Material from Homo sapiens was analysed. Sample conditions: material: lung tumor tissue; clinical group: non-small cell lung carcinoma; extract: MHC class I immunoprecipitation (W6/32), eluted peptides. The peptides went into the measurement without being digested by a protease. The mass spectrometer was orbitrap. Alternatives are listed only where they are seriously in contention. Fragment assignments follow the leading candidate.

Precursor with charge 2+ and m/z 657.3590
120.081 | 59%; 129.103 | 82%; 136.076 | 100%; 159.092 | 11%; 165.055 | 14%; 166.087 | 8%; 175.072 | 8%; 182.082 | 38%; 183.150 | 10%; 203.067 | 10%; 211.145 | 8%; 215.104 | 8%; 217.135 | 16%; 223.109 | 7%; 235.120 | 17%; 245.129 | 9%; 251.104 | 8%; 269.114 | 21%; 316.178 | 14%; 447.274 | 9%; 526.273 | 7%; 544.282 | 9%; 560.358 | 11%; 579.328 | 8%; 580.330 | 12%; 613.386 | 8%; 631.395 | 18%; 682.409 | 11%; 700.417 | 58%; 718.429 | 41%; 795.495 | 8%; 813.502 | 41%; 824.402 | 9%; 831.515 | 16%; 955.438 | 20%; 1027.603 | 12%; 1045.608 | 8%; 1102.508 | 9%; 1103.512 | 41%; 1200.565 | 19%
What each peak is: 182.082 [y1 +Y]; 269.114 [y2 +S]; 235.120 [b2 +HP]; 447.274 [b4 +VI]; 560.358 [b5 +L]; 631.395 [b6 +A]; 718.429 [b7 +S]; 831.515 [b8 +I]; 1045.608 [b10 +VD]; 251.104 [y2-H2O]; 316.178 [b3-H2O]; 613.386 [b6-H2O]; 700.417 [b7-H2O]; 813.502 [b8-H2O]; 1027.603 [b10-H2O]; 175.072 [internal DS-CO]; 203.067 [internal DS]; 215.104 [internal VD]; 136.076 [Imm-Y]
Rank 1: HPVILASIVDSY [99%]
Modifications: none; Calculated monoisotopic mass: 1312.7027 Da; Explained intensity: 54%; Backbone bonds with an ion: 8 of 11; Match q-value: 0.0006; Species: Homo sapiens; Measured neutral mass: 1312.703 Da